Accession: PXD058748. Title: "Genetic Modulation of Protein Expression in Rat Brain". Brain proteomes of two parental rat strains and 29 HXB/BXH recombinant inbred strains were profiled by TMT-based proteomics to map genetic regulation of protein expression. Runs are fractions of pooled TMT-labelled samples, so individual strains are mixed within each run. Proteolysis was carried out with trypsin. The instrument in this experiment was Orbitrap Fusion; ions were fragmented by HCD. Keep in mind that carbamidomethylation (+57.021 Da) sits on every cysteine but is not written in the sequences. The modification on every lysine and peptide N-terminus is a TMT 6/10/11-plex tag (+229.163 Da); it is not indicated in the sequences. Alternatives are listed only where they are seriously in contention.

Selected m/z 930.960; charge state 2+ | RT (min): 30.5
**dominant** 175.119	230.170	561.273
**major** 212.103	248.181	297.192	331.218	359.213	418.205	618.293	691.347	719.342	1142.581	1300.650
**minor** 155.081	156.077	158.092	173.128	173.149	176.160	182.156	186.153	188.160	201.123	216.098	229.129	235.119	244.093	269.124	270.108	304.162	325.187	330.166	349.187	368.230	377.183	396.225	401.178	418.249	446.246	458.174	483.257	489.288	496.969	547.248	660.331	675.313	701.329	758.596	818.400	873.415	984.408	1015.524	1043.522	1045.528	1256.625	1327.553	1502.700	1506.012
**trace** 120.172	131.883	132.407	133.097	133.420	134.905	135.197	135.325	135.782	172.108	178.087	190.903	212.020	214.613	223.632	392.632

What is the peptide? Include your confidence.
ESDGTPGGLASLENER (firm)

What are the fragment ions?
230.170 -> tag ion, 561.273 -> b3, 175.119 -> y1, 212.103 -> PGG internal, 359.213 -> b1, 719.342 -> b5, 691.347 -> a5, 331.218 -> a1, 1142.581 -> y11, 618.293 -> b4, 1300.650 -> y13, 418.205 -> y3, 325.187 -> PGGL internal, 701.329 -> b5-H2O, 396.225 -> PGGLA internal, 158.092 -> y1-NH3, 401.178 -> y3-NH3, 873.415 -> b7, 304.162 -> y2, 418.249 -> a2, 155.081 -> PG internal, 173.128 -> SL-CO internal, 818.400 -> y7, 660.331 -> y5, 446.246 -> b2, 244.093 -> EN internal, 1502.700 -> y15, 1015.524 -> a9, 547.248 -> y4, 483.257 -> PGGLAS internal, 1043.522 -> b9, 1045.528 -> y10, 330.166 -> SLE internal, 216.098 -> EN-CO internal, 201.123 -> SL internal

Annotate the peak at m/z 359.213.
m/z: 359.213 | Ion: b1 | Description: the first residue (E), charge 1+

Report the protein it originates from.
RCG57450 (rCG_57450, A6JH59), residues 370 to 385; number of other genes with the same peptide: 1.

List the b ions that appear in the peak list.
b1, b2, b3, b4, b5, b7 and b9.